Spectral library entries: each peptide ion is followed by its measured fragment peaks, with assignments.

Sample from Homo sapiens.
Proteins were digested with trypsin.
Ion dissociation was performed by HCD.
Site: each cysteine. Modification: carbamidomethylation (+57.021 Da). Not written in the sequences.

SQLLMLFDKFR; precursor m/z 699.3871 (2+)
129.1028 4
136.0245 1
156.5101 1
164.0352 4
169.1339 2
169.1472 1
170.8734 1
175.1198 11 y1
181.0615 19
188.1026 1 a2
197.1291 2
198.0884 3 b2-18
199.0727 4 b2-17
199.1815 5 int LL-28
212.8468 2
216.0990 100 b2
217.1382 8 int LM-28
227.1761 3 int LL
244.1296 2 int DK
245.1327 3 int LM
281.3717 2
284.1602 2
294.9540 8
311.1725 3 b3-18
312.1561 3 b3-17
322.1888 3 y2
329.1832 48 b3
338.2080 2
358.2194 2 int LLM
367.1959 2
396.9157 2
414.2746 3 a4
442.2680 9 b4
450.2845 50 y3
450.3469 2
548.2858 2 y4-17
565.3130 11 y4
573.3110 2 b5
695.3564 3 y5-17
712.3810 32 y5
808.4305 3
825.4666 40 y6
939.4861 3 y7-17
956.5068 64 y7
1069.5873 34 y8
1165.6582 3 y9-17
1182.6809 19 y9
Estimated probability: 0.99

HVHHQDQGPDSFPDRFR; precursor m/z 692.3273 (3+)
110.0719 37 H immonium
129.1024 4
138.0663 3
164.1185 7
175.1187 14 y1
209.1403 69 a2
213.0871 3 int PD
237.1350 79 b2
239.6483 31 y3^2
275.1253 14 int HH
288.1203 4
294.9523 11
322.1879 7 y2
335.2077 8
356.1833 44 b3-18
374.1965 7 b3
381.1496 4 int HQD
402.1879 8
462.7390 56 y7^2
478.2900 10 y3
511.2503 8 b4
518.2138 15 int HHQD
526.7603 4
545.7361 4
558.7523 8
567.7598 9
567.9330 12 y14^3
568.2638 23 y14^3 iso1
576.2573 4 b10^2
577.3345 9
597.2925 3 y10^2
602.2712 4
607.9492 4
610.7658 4 b11-18^2
613.6168 49 y15^3
634.7825 26
646.6401 9 y16^3
652.3177 4 y11-18^2
652.8102 20 y11-17^2
661.3194 31 y11^2
673.3427 12 y5-17
675.3079 3
680.6471 9
680.9819 12
686.6512 8 prec-17^3
690.3647 4 y5
718.8305 9 y12^2
719.3317 14 y12^2 iso1
754.3403 16 b6
774.3538 13 y13-17^2
782.8608 20 y13^2
842.8802 8 y14-17^2
851.3926 53 y14^2
851.8928 61 y14^2 iso1
907.4498 3 y7-17
911.4185 14 y15-17^2
911.9120 17 y15-17^2 iso1
915.3681 4
919.9218 100 y15^2
924.4651 12 y7
969.4607 7 y16^2
969.9475 13
1151.5045 11 b10
1362.5741 4
Estimated probability: 0.99

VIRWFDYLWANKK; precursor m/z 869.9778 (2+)
129.1027 78 y1-18
130.0657 14
130.0868 12 y1-17
136.0761 11 Y immonium
147.1132 29 y1
159.0922 48 W immonium
173.1289 20
185.1656 11 a2
201.1231 6
209.0921 15
213.1603 5 b2
225.1348 5
226.1192 44
243.1458 28 int NK
257.1976 6 y2-18
258.1239 6 int WA
275.2086 32 y2
297.1559 18
314.1831 9 int ANK
352.2353 5 b3-17
369.2622 18 b3
372.1681 6 int WAN
372.2254 14 y3-17
389.2514 35 y3
443.2615 10 y4-17
460.2890 32 y4
483.2338 8
629.3453 6 y5-17
640.3350 6 b9^2
640.8376 8 b9^2 iso1
646.3687 19 y5
702.4129 9 b5
759.4595 6 y6
788.9125 5
797.4167 5
805.9265 17
806.4327 21
817.4371 100 b6
852.4659 14
852.9648 19
860.9705 12 prec-18^2
861.4682 54 prec-17^2
905.4975 5 y7-17
922.5168 38 y7
980.5039 30 b7
1065.5905 14 a8
1069.0575 6
1069.5425 8
1093.5863 60 b8
1251.6774 14 a9
1252.6714 16 a9 iso1
1279.6693 46 b9
1280.6680 48 b9 iso1
1322.7041 16 a10
1350.7025 41 b10
1351.7063 47 b10 iso1
1367.7308 5
1370.6956 8 y10
1436.7488 6 a11
1437.7382 7
1464.7501 33 b11
1465.7485 41 b11 iso1
1592.8513 14 b12
1593.8407 20
Estimated probability: 0.99